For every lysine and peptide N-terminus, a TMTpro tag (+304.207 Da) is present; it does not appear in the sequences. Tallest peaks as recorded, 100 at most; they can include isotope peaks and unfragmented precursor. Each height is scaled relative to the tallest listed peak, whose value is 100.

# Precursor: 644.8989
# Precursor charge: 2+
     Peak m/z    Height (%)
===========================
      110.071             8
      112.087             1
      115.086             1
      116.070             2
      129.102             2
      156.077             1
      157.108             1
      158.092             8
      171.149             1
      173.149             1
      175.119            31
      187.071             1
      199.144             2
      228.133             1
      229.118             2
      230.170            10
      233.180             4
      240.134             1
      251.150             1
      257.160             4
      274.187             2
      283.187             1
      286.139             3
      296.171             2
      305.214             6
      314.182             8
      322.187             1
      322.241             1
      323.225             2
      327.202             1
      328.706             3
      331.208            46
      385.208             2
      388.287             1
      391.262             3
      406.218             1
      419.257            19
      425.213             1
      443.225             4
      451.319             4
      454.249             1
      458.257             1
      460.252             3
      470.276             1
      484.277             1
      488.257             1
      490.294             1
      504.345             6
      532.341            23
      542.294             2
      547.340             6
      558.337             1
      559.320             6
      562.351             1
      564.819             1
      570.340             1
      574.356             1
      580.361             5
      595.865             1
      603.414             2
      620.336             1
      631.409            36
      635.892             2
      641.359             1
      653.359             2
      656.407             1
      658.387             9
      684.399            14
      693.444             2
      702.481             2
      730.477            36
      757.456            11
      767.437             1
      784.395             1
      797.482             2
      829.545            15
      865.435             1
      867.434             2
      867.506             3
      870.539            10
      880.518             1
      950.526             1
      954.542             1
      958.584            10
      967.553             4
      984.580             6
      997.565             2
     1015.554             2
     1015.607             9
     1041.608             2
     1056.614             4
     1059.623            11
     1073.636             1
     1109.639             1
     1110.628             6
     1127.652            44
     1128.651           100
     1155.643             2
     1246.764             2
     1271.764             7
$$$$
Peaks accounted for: Imm-R-NH3 at 112.087 | y1-H2O at 157.108 | y1-NH3 at 158.092 | internal-VV-CO at 171.149 | y1 at 175.119 | internal-EG at 187.071 | internal-VV at 199.144 | internal-VE at 229.118 | y2-NH3 at 257.160 | y2 at 274.187 | internal-VEG at 286.139 | whole tag at 305.214 | y3-NH3 at 314.182 | y3 at 331.208 | internal-VVEG at 385.208 | a1 at 391.262 | b1 at 419.257 | y4-NH3 at 443.225 | y4 at 460.252 | a2 at 504.345 | b2 at 532.341 | y5-NH3 at 542.294 | y5 at 559.320 | a3 at 603.414 | b3 at 631.409 | parent-H2O^2 at 635.892 | y6-NH3 at 641.359 | y6 at 658.387 | a4 at 702.481 | b4 at 730.477 | y7 at 757.456 | b5 at 829.545 | y8 at 870.539 | b6 at 958.584 | b7 at 1015.607
Rank 1: NIVVVEGVR (99%)
Mods: only the fixed ones; Calculated monoisotopic mass: 1287.7835 Da; Error: -0.2 ppm; Bond coverage: 8 of 8; Protein: Trifunctional enzyme subunit beta, mitochondrial (Hadhb, Q99JY0); Protein positions: 54-62; Protein's organism: Mus musculus; Neutral mass: 1287.783 Da; Order taken from the database: none

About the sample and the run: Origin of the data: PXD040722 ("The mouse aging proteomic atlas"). Biological source: Mus musculus. Experimental condition: strain: C57BL/6J; genotype: wild type; mixed in run: ages 6, 15, 24 and 30 months. The digest was prepared with trypsin. Acquisition instrument: Orbitrap Fusion Lumos.